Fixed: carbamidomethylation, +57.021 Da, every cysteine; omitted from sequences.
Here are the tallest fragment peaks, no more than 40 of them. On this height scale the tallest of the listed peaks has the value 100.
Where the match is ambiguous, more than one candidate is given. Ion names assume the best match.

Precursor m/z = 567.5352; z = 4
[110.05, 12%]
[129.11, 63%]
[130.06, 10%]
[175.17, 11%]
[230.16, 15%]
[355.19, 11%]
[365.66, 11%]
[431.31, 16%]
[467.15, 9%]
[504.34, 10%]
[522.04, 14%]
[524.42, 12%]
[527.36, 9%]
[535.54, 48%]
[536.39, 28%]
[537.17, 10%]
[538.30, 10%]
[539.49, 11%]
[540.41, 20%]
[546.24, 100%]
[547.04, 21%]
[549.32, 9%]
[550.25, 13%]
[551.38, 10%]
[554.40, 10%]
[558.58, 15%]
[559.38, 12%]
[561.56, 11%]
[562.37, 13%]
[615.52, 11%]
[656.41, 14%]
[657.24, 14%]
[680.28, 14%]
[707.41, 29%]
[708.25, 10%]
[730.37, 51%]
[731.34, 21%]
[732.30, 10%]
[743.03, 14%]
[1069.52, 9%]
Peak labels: y(1) +R 175.17; y(4) +GQA 431.31; y(5) +D 546.24; y(7) +PS 730.37; y(7)²⁺ 365.66; y(10) +PNK 1069.52; y(10)²⁺ 535.54; y(11)²⁺ +C 615.52; y(13)²⁺ +PS 707.41; y(14)²⁺ +A 743.03; y(18)³⁺ 656.41; y(19)³⁺ +A 680.28; b(2) +TK 230.16; b(5) +APE 527.36; y(7) M+1 731.34
First choice: TKAPEKQAPSCPNKPSDGQAR
Certainty: secure, 99%
Could also be: -
Modifications: only the fixed ones | Formula: C93H155N31O33S | Monoisotopic mass: 2266.1124 Da | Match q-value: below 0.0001 | Source protein: Leiomodin-1 (Lmod1, Q8BVA4) | Species: Mus musculus | Precursor neutral mass: 2266.112 Da | Order not shown by the fragments: T1-K2, P4-E5, K6-Q7, P9-S10, P12-K14, P15-S16, G18-A20

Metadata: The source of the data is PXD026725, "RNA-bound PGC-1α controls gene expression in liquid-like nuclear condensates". Origin (species): Mus musculus. Cleavage enzyme: trypsin. Expect fragment mass errors of up to 0.5 m/z.